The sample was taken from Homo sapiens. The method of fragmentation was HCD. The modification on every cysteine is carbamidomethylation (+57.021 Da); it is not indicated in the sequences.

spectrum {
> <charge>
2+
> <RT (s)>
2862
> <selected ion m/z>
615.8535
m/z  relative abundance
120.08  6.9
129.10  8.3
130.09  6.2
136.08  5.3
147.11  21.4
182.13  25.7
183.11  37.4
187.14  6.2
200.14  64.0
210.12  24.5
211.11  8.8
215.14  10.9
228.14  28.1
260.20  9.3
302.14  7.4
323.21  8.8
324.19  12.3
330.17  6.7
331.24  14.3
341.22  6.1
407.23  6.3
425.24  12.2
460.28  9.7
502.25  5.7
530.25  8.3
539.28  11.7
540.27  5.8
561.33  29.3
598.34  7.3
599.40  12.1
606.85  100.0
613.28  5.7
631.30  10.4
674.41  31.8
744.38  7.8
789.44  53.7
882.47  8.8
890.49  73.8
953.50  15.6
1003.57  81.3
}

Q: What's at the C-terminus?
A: K (lysine).

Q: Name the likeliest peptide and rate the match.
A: QVLTDITEAIK
Reliability: 0.99
Could also be: -

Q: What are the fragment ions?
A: [(129.10, "y1-H2O"), (130.09, "y1-NH3"), (147.11, "y1"), (187.14, "LT-CO internal"), (200.14, "a2"), (210.12, "b2-H2O"), (211.11, "b2-NH3"), (215.14, "LT internal"), (228.14, "b2"), (260.20, "y2"), (302.14, "TEA internal"), (323.21, "b3-H2O"), (324.19, "b3-NH3"), (330.17, "LTD internal"), (331.24, "y3"), (341.22, "b3"), (425.24, "b4-NH3"), (460.28, "y4"), (539.28, "b5-H2O"), (540.27, "b5-NH3"), (561.33, "y5"), (606.85, "prec-H2O^2"), (674.41, "y6"), (789.44, "y7"), (882.47, "b8-H2O"), (890.49, "y8"), (953.50, "b9-H2O"), (1003.57, "y9")]

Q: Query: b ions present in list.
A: b2 and b3.

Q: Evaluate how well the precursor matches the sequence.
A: m/z calculated: 615.8506. Resulting error: +4.7 ppm.

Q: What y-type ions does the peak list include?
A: y1, y2, y3, y4, y5, y6, y7, y8 and y9.

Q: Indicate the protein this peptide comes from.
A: Serine/threonine-protein kinase DCLK2 (DCLK2, Q8N568), residues 226 to 236 (shared; other genes: 1).